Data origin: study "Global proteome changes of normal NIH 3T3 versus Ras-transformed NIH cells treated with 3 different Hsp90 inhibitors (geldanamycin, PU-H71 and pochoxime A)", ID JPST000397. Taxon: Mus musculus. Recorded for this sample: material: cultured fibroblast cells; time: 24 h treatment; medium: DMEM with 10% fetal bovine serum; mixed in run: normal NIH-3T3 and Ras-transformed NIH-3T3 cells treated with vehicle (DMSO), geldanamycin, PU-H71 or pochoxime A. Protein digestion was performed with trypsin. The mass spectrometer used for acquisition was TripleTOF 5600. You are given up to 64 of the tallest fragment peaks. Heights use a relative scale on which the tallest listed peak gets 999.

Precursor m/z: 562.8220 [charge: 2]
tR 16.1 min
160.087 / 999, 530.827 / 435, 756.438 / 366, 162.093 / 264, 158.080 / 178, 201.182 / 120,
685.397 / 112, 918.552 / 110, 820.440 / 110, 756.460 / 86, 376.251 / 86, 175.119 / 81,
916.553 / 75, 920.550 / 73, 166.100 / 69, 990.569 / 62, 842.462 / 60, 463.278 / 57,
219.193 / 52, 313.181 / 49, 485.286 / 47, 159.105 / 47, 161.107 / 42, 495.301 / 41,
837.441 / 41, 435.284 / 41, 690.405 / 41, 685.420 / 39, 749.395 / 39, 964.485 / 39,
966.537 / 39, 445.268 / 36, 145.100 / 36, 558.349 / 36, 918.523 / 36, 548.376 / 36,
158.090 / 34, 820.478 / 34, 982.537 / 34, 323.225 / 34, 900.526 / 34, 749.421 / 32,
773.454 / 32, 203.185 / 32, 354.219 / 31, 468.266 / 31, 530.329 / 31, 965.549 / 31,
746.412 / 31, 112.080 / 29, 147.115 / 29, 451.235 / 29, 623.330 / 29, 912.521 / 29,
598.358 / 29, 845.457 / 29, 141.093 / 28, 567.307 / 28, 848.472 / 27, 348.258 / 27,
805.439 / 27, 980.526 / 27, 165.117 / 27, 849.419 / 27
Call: (+304.21)-ASINM(+15.99)LR (good, 90%)
Modifications: an iTRAQ 8-plex tag on the N-terminus and oxidation on M5 | Bonds covered: 5 of 6 | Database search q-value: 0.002 | Taxon: Mus musculus | Stretches of unproven order: I3-N4
Marked peaks: {"y1+": 175.119, "y6+": 749.395, "b1+": 376.251, "b2+": 463.278, "b4+": 690.405, "b5+": 837.441, "y1-NH3+": 158.090, "y6-CH4SO+": 685.397, "b2-H2O+": 445.268, "b3-H2O+": 558.349, "a1+": 348.258, "a2+": 435.284, "a3+": 548.376}